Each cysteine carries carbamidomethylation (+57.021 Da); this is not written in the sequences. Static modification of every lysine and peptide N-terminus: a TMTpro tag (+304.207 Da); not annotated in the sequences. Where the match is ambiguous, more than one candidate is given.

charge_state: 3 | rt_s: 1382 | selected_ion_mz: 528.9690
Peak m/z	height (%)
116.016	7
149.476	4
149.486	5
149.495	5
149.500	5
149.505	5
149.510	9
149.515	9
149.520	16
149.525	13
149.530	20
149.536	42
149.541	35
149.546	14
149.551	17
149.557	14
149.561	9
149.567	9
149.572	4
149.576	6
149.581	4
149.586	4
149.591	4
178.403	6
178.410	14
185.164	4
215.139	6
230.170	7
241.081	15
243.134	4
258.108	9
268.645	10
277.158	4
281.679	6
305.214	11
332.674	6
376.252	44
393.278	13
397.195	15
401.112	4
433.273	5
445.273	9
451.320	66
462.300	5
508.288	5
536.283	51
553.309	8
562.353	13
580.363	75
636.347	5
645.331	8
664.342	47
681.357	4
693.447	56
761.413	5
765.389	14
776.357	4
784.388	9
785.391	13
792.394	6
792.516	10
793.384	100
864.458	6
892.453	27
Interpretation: ACQEVLEK
Posterior probability: 0.99
Formula: C56[13C]14H119N13[15N]4O21S
Explained intensity: 57%
Cleavages seen: 7 of 7
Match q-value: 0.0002
Precursor neutral mass: 1583.885 Da
Order not fixed by the main ion series: none
Assigned peaks: y1 = 451.320 | y2 = 580.363 | y3 = 693.447 | y4 = 792.516 | b1 = 376.252 | b2 = 536.283 | b3 = 664.342 | b4 = 793.384 | b5 = 892.453 | y2-H2O = 562.353 | y2-H2O++ = 281.679 | b4-NH3 = 776.357 | a2 = 508.288 | a3 = 636.347 | a4 = 765.389 | a5 = 864.458 | LE-CO internal = 215.139 | LE internal = 243.134 | QE internal = 258.108 | whole tag = 305.214

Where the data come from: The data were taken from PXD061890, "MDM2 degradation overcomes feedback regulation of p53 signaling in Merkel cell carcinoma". This one is from Homo sapiens. Digested with trypsin. The spectra come from Orbitrap Fusion Lumos, and fragmentation was by HCD.